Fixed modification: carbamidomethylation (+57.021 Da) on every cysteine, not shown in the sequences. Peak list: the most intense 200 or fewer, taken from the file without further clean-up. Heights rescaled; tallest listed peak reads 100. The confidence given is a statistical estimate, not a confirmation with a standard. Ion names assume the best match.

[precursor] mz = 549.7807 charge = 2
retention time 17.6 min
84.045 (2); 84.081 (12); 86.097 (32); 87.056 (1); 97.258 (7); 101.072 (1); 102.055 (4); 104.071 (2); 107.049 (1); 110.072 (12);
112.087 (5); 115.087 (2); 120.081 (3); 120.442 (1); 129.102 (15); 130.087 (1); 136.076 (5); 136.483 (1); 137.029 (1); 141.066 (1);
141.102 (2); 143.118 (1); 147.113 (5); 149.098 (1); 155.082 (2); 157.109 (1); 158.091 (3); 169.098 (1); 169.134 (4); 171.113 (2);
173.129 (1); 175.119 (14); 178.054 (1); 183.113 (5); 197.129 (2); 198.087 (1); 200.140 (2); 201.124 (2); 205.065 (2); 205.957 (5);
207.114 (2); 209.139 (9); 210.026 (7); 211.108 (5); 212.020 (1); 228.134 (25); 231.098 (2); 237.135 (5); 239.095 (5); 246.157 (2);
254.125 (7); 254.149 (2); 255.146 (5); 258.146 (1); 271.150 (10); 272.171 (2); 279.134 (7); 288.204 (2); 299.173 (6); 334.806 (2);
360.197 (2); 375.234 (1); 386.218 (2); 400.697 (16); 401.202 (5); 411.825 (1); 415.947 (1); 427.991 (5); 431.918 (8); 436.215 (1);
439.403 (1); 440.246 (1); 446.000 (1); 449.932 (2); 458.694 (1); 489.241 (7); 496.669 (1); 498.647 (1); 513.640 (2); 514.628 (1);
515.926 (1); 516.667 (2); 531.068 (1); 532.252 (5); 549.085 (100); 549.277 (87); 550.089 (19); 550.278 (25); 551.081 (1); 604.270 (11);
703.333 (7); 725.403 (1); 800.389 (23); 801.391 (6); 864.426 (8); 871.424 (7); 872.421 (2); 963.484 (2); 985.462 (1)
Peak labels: y1 (175.119), y3 (360.197), y4 (489.241), y5 (604.270), y6 (703.333), y7 (800.389), y7(2+) (400.697), y8 (871.424), y8(2+) (436.215), y9 (985.462), b2 (228.134), b3 (299.173), y1-H2O (157.109), y1-NH3 (158.091), b2-NH3 (211.108), a2 (200.140), int AP-CO (141.102), int AP (169.098), int PV-CO (169.134), int PV (197.129), immonium E-H2O (84.045), immonium L/I (86.097), immonium N (87.056), immonium Q (101.072), immonium E (102.055), immonium R-NH3 (112.087), y7(2+) 13C (401.202), y7 13C (801.391), y8 13C (872.421)
ID: LNAPVDEQGR
Match confidence: 99%
Alternative assignments: nothing close
Molecular formula: C45H75N15O17; Error: +0.3 ppm; Intensity explained: 31%; Bond coverage: 8 of 9; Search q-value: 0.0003; Observed mass: 1097.547 Da

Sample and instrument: Peptides were generated by digestion with trypsin. Fragmentation technique: HCD.